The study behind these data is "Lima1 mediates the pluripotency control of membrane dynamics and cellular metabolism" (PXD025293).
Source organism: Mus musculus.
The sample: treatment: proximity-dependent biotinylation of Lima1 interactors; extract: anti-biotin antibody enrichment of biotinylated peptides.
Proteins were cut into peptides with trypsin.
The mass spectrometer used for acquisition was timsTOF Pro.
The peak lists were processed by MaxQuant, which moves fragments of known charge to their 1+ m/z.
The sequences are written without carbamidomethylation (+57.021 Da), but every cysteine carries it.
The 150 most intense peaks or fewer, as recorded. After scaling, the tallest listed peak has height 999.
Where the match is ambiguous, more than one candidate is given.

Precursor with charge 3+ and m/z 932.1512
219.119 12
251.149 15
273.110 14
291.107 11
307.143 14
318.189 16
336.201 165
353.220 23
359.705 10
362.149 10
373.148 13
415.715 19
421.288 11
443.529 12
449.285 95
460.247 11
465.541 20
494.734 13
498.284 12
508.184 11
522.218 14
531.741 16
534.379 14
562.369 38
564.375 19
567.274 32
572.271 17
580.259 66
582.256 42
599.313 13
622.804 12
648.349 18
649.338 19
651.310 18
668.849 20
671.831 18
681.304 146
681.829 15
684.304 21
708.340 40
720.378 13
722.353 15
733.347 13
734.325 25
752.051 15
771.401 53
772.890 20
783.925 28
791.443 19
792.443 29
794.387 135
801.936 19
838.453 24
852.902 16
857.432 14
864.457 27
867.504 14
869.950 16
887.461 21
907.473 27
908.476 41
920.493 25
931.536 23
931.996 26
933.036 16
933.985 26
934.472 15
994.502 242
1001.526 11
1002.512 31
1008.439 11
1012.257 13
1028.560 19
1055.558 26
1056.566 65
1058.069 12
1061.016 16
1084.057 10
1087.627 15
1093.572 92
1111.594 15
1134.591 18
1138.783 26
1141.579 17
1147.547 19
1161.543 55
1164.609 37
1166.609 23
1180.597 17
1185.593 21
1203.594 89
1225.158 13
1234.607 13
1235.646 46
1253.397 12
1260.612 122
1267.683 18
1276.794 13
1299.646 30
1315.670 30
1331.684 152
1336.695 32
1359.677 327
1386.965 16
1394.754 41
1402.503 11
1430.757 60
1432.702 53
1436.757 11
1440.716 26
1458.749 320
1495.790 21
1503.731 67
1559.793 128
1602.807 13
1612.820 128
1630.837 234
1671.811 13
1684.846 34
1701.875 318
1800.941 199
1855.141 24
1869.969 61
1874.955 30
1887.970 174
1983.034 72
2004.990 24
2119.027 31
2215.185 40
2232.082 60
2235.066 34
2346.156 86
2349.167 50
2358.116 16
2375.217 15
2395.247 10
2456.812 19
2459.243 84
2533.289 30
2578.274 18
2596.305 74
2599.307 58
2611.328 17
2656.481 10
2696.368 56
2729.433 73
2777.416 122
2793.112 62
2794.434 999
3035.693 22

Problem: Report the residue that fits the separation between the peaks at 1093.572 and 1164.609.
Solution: Subtraction gives 71.037, which matches the residue mass of alanine (A) (71.037).

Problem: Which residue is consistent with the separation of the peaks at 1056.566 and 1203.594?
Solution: For a gap of 147.028, the match is methionine (M) with oxidation, with residue mass 147.035.

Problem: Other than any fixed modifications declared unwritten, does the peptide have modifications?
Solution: Yes, it is modified: oxidation on M10.

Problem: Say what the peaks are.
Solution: p 2794.434; b12 1359.677; b13 1458.749; b16 1701.875; y8 994.502; b15 1630.837; b17 1800.941; b18 1887.970; b3 336.201; a12 1331.684; y5 681.304; y6 794.387; b14 1559.793; b15-H2O 1612.820; b11 1260.612; b4 449.285; y9 1093.572; b10 1203.594; y21 2346.156; y22 2459.243; y23 2596.305; b19-H2O 1983.034; y4 580.259; b9 1056.566; b18-H2O 1869.969; a13 1430.757; b14-H2O++ 771.401; y11 1235.646; b13-CH4SO 1394.754; b21 2215.185; b5 562.369; y10 1164.609; b16-NH3 1684.846; y12 1336.695; y19 2119.027; y18++ 1002.512; b24-H2O++ 1315.670; y7 907.473; b14-CH4SO 1495.790; y12++ 668.849; a9 1028.560; b7 791.443; y23-H2O 2578.274; b12-NH3++ 671.831; y16++ 869.950; b3-H2O 318.189; b22 2375.217; int HL 251.149; y2 307.143; y22-CH4SO 2395.247

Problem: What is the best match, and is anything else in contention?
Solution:
1) VVHLLNDQHM(+15.99)GVVTAAVSLITCLCK, probability 0.99

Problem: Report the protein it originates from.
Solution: AP-2 complex subunit alpha-1 (Ap2a1, P17426), residues 192 to 216.

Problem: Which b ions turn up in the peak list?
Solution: b3, b4, b5, b7, b9, b10, b11, b12, b13, b14, b15, b16, b17, b18, b21 and b22.

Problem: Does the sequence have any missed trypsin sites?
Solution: No site was missed.

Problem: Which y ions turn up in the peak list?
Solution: y2, y4, y5, y6, y7, y8, y9, y10, y11, y12, y16, y18, y19, y21, y22 and y23.